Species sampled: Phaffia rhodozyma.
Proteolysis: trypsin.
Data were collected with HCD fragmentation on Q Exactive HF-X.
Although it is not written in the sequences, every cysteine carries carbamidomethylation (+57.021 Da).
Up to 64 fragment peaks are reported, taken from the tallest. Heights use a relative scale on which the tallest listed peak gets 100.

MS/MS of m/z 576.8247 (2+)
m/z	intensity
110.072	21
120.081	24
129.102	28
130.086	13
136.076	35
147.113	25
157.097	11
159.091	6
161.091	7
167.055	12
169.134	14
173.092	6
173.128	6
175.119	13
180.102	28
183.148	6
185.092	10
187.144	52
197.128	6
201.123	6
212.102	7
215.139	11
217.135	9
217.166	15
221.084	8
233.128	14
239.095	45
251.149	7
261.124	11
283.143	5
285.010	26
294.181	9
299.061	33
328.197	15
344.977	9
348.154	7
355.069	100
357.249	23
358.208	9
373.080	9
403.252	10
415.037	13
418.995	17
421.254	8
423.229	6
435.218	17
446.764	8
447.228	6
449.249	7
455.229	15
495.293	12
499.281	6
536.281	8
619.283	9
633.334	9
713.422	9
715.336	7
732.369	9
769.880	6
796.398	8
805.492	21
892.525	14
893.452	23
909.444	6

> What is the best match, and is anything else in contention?
YPSPTHIPIK [firm]

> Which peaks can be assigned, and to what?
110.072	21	Imm-H
120.081	24	?
129.102	28	y1-H2O
130.086	13	y1-NH3
136.076	35	Imm-Y
147.113	25	y1
157.097	11	?
159.091	6	?
161.091	7	?
167.055	12	?
169.134	14	?
173.092	6	?
173.128	6	?
175.119	13	?
180.102	28	?
183.148	6	?
185.092	10	?
187.144	52	?
197.128	6	?
201.123	6	?
212.102	7	?
215.139	11	?
217.135	9	?
217.166	15	?
221.084	8	?
233.128	14	a2
239.095	45	?
251.149	7	?
261.124	11	b2
283.143	5	?
285.010	26	?
294.181	9	?
299.061	33	?
328.197	15	?
344.977	9	?
348.154	7	b3
355.069	100	?
357.249	23	y3
358.208	9	?
373.080	9	?
403.252	10	y7²⁺
415.037	13	?
418.995	17	?
421.254	8	?
423.229	6	?
435.218	17	?
446.764	8	y8²⁺
447.228	6	b8²⁺
449.249	7	internal PTHI
455.229	15	?
495.293	12	y9²⁺
499.281	6	?
536.281	8	?
619.283	9	?
633.334	9	internal PSPTHI
713.422	9	?
715.336	7	?
732.369	9	?
769.880	6	?
796.398	8	b7
805.492	21	y7
892.525	14	y8
893.452	23	b8
909.444	6	?

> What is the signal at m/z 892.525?
m/z 892.525 is labelled y8, which refers to the last 8 residues (SPTHIPIK), charge 1+.

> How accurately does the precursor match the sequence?
Error +0.8 ppm vs. calculated m/z 576.8242.